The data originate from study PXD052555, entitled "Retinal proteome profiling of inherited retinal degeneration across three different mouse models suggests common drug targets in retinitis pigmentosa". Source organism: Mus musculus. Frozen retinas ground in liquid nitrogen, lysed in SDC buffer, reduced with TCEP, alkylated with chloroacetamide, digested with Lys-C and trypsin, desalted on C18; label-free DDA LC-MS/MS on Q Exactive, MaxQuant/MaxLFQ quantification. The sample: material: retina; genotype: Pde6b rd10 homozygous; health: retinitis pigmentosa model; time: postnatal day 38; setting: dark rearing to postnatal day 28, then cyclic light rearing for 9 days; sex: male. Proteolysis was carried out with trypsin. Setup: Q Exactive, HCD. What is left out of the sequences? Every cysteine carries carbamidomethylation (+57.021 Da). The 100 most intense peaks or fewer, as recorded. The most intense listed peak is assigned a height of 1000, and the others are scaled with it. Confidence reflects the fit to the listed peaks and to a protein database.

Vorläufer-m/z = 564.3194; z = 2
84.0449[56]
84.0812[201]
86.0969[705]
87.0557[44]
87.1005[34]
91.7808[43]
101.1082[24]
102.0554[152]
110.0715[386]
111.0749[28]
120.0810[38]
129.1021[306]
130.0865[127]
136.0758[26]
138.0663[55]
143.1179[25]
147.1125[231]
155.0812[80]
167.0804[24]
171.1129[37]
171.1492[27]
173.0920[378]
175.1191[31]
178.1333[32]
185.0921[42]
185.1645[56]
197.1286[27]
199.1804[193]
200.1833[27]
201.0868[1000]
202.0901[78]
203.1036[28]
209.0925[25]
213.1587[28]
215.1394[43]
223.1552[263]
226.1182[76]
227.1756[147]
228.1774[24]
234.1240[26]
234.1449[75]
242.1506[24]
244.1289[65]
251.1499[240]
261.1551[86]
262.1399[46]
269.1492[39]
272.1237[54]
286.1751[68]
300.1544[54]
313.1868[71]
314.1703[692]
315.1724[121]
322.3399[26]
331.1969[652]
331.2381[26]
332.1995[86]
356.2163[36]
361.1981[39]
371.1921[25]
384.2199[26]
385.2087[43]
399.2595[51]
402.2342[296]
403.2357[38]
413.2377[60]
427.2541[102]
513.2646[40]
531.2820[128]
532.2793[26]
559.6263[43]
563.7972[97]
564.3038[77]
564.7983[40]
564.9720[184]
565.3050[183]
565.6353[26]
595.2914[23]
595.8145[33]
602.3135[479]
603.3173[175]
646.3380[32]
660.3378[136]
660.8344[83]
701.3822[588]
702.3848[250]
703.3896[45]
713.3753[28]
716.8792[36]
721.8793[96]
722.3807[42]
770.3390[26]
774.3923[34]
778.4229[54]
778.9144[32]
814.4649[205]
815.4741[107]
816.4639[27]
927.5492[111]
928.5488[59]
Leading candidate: AELLVAEAPSK - 0.99
Mods: none | Explained intensity: 73% | Measured neutral mass: 1126.624 Da | Residues the ladder does not order: A1-E2
Peak assignments: 84.0449 [immonium E-H2O], 84.0812 [immonium K-NH3], 86.0969 [immonium L/I], 87.1005 [immonium L/I 13C], 101.1082 [immonium K], 102.0554 [immonium E], 129.1021 [y1-H2O], 130.0865 [y1-NH3], 143.1179 [int(VA-CO)], 147.1125 [y1], 167.0804 [int(PS-H2O)], 171.1129 [int(VA)], 173.0920 [a2], 185.0921 [int(PS)], 185.1645 [int(LV-CO)], 199.1804 [int(LL-CO)], 200.1833 [int(LL-CO) 13C], 201.0868 [b2], 202.0901 [b2 13C], 213.1587 [int(LV)], 227.1756 [int(LL)], 228.1774 [int(LL) 13C], 234.1449 [y2], 272.1237 [int(AEA)], 286.1751 [a3], 300.1544 [int(VAE)], 313.1868 [y3-H2O], 314.1703 [b3], 315.1724 [b3 13C], 331.1969 [y3], 332.1995 [y3 13C], 356.2163 [int(ELL)], 371.1921 [int(VAEA)], 384.2199 [y4-H2O], 385.2087 [y4-NH3], 399.2595 [a4], 402.2342 [y4], 403.2357 [y4 13C], 413.2377 [int(LVAE)], 427.2541 [b4], 513.2646 [y5-H2O], 531.2820 [y5], 602.3135 [y6], 603.3173 [y6 13C], 701.3822 [y7], 702.3848 [y7 13C], 703.3896 [y7 13C2], 814.4649 [y8], 815.4741 [y8 13C], 927.5492 [y9], 928.5488 [y9 13C]